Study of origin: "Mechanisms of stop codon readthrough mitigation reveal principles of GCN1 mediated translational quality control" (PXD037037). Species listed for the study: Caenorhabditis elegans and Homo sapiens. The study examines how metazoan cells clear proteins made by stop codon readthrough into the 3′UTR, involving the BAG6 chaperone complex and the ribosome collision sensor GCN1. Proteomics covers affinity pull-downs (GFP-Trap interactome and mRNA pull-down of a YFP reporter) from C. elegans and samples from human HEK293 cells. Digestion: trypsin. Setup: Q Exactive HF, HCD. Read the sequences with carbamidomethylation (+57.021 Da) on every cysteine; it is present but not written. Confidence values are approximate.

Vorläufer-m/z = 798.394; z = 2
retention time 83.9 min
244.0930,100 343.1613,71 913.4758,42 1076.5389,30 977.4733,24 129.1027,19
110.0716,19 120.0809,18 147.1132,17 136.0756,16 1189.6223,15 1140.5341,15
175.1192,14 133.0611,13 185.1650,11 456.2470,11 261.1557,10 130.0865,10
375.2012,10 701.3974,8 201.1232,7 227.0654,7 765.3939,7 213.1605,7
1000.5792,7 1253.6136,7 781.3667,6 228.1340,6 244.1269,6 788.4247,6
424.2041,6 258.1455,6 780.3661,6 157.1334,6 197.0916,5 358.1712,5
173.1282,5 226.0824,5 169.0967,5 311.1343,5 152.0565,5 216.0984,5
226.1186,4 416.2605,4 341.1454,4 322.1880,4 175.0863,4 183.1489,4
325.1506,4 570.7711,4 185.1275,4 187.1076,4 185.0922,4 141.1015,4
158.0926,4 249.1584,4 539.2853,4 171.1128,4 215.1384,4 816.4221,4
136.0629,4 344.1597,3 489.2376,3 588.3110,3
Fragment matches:
  244.09 b2
  343.16 b3
  913.48 y8-CH4SO
  1076.54 y9-CH4SO
  977.47 y8
  136.08 imm Y
  1189.62 y10-CH4SO
  1140.53 y9
  175.12 y1
  185.17 internal-VI-CO
  456.25 b4
  701.40 y6-CH4SO
  227.07 b2-NH3
  765.39 y6
  213.16 internal-VI
  1253.61 y10
  228.13 internal-QV
  226.08 b2-H2O
  216.10 a2
  325.15 b3-H2O
  570.77 y9^2+
  158.09 y1-NH3
  215.14 internal-TI
  816.42 y7-CH4SO
  489.24 y8^2+
Call: DQVIYPDTTIQM[Oxidation]R - almost certain
Modifications: oxidation on M12; Chemical formula: C68H110N18O24S; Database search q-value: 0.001; Protein: ABC transporter domain-containing protein (pmp-4, O45730); Protein positions: 549-561; Species: Caenorhabditis elegans